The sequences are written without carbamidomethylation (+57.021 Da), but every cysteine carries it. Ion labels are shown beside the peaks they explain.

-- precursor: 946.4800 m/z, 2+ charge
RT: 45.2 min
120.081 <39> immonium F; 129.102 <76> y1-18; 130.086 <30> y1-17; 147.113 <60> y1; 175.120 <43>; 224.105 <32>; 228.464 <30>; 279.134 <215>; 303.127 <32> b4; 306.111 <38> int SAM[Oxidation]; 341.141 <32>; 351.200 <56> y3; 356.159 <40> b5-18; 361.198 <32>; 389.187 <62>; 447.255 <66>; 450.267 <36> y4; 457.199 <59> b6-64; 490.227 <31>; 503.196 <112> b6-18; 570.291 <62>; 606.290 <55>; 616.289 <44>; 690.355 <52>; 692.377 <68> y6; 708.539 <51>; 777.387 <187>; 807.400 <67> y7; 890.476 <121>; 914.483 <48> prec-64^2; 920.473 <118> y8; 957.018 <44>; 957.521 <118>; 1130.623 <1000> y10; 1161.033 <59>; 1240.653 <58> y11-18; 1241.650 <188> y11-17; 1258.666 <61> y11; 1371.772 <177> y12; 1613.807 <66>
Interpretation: GSASAM[Oxidation]LQPLLDNQVGFK
Confidence in the match: 0.99
PTMs: oxidation on M6 | Chemical formula: C82H134N22O27S | Calculated mass: 1890.9509 Da | Share of listed intensity explained: 63% | Backbone bonds with an ion: 10 of 17 | Protein's organism: Homo sapiens | Precursor neutral mass: 1890.945 Da | Residues the ladder does not order: G1-S4, A5-M6, P9-L10, N13-Q14, G16-F17

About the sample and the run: This one is from Homo sapiens. The peptide ions were fragmented by HCD.